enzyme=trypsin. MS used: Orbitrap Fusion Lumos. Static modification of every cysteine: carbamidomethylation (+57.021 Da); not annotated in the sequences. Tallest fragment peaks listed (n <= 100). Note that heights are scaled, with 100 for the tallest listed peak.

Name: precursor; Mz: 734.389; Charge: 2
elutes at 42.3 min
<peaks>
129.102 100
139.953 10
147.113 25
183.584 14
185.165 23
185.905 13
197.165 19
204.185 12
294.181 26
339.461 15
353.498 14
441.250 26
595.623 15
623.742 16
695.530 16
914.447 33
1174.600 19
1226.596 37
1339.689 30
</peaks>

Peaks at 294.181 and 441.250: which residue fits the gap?
They sit 147.069 apart, and that matches phenylalanine (F) (residue mass 147.068).

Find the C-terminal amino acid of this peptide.
K, that is, lysine.

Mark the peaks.
129.102,y1-H2O
147.113,y1
294.181,y2
441.250,y3
914.447,b8
1174.600,b10
1226.596,y10
1339.689,y11

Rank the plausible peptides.
KLGDEIEEIFFK, 0.99

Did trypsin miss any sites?
1 in total, after K1.

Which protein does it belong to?
DSBA oxidoreductase (Fjoh_2718, A5FGC4), residues 111 to 122.

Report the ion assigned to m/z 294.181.
That's y2 at m/z 294.181, in other words the last 2 residues (FK), charge 1+.